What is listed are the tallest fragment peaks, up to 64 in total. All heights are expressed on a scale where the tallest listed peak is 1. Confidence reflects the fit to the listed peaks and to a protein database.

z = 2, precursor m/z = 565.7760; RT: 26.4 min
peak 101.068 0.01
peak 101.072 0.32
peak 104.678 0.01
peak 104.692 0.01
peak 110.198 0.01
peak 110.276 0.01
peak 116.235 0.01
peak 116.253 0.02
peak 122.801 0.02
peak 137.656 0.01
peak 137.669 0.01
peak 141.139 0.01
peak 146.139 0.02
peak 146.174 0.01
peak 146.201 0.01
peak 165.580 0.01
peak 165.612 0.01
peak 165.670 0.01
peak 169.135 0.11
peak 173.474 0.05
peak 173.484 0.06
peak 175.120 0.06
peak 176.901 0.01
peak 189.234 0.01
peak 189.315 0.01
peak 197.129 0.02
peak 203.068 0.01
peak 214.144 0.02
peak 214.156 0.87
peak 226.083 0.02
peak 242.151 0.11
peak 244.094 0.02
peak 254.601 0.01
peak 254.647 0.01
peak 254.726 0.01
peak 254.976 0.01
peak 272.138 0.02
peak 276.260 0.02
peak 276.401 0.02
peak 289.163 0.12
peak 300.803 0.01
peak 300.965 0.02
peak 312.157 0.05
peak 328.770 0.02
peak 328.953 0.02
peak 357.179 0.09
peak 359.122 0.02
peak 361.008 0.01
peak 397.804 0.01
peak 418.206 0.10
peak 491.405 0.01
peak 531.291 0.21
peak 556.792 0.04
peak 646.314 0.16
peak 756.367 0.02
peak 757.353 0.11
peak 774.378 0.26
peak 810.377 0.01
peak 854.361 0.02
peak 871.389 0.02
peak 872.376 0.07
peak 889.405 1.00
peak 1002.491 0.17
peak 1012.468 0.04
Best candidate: (cam)-ALDQDIENR
Probability correct: 80%
Measured neutral mass: 1129.537 Da
Annotated peaks:
  889.405 y7+
  214.156 a2+
  101.072 a1+
  774.378 y6+
  531.291 y4+
  1002.491 y8+
  646.314 y5+
  289.163 y2+
  757.353 y6-NH3+
  242.151 b2+
  418.206 y3+
  357.179 b3+
  872.376 y7-NH3+
  175.120 y1+
  756.367 y6-H2O+
  359.122 internal DQD
  244.094 internal DQ
  272.138 y2-NH3+
  871.389 y7-H2O+

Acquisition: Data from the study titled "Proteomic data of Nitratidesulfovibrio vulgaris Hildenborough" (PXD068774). In terms of species, the sample is from Nitratidesulfovibrio vulgaris str. Hildenborough. Experimental condition: strain: Hildenborough DSM 644; material: whole cell pellet; treatment: no sulfamethoxazole; dose: 0 µM; medium: hydrogen, acetate, sulfate; time: day 31, late stationary phase; extract: tryptic digest of crude extract. Protease: trypsin. The instrument was Orbitrap Fusion, and the fragmentation method was HCD.